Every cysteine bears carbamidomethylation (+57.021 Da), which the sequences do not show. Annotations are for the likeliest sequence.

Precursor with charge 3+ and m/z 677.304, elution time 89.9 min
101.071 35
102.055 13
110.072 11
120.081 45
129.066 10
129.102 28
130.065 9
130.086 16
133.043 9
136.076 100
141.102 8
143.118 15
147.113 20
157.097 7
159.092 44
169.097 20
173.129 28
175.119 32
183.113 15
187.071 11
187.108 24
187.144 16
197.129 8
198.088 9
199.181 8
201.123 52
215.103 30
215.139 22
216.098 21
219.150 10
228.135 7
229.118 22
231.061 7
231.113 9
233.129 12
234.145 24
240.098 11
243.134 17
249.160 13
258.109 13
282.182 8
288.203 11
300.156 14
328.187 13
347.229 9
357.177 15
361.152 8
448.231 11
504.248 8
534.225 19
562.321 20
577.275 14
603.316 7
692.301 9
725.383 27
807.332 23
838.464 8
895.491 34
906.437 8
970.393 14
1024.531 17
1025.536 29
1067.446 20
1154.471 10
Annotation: 175.12 -> y1 +R; 448.23 -> y3 +SW; 577.28 -> y4 +E; 692.30 -> y5 +D; 807.33 -> y6 +D; 970.39 -> y7 +Y; 1067.45 -> y8 +P; 534.23 -> y8²⁺; 1154.47 -> y9 +S; 229.12 -> b2 +VE; 357.18 -> b3 +Q; 504.25 -> b4 +F; 603.32 -> b5 +V; 201.12 -> a2; 361.15 -> int ICS; 101.07 -> Q immonium; 102.06 -> E immonium; 120.08 -> F immonium; 133.04 -> C(cam) immonium; 136.08 -> Y immonium; 159.09 -> W immonium
Rank 1: VEQFVICSPYDDESWR, 99%
Formula: C90H128N22O30S | Explained intensity: 44% | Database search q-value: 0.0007 | Taxon: Brugia malayi | Measured neutral mass: 2028.890 Da | Order not fixed by the main ion series: V1-E2, I6-C7, S14-W15

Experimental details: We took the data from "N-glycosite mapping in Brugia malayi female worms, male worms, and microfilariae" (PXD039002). The origin of the sample is Brugia malayi. Recorded for this sample: material: microfilariae; time: microfilariae; treatment: PNGase F deglycosylation in 18O water; extract: total tryptic peptides (no enrichment). Protease used: trypsin. Precursors were fragmented using HCD; instrument: Q Exactive.